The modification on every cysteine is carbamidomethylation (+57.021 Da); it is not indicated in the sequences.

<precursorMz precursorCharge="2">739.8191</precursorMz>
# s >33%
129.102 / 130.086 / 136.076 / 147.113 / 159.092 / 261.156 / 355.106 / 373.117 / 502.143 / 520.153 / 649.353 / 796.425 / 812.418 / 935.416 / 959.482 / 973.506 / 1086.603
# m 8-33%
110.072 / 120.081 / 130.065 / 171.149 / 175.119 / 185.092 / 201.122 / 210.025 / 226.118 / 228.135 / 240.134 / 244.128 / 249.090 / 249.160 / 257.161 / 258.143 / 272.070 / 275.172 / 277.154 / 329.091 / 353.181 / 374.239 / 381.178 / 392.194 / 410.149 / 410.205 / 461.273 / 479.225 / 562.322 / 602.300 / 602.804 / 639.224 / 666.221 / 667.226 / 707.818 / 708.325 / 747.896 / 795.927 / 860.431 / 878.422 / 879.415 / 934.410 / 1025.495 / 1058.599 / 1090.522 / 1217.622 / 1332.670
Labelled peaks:
120.081 → imm F
129.102 → y1-H2O
130.086 → y1-NH3
136.076 → imm Y
147.113 → y1
228.135 → internal NI
249.090 → internal TM(ox)
272.070 → b2
355.106 → b3-H2O
373.117 → b3
374.239 → y3
461.273 → y4
502.143 → b4-H2O
520.153 → b4
562.322 → y5
639.224 → a5
649.353 → y6
667.226 → b5
707.818 → p-CH4SO++
708.325 → p-CH4SO++ isotope
812.418 → y7
959.482 → y8
Best candidate: (pyro)-QCTM(ox)FYSTSNIK
ID confidence: 0.95
Chemical formula: C63H95N15O22S2
Theoretical neutral mass: 1477.6218 Da
Precursor error: +1.3 ppm
Cleavages seen: 9 of 11
Protein match: Complement C5 (C5, P01031)
Stretches of unproven order: Q1-C2, N10-I11

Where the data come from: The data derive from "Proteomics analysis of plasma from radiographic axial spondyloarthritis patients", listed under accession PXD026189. The specimen is from Homo sapiens. The digest was prepared with trypsin. Source instrument: Q Exactive HF.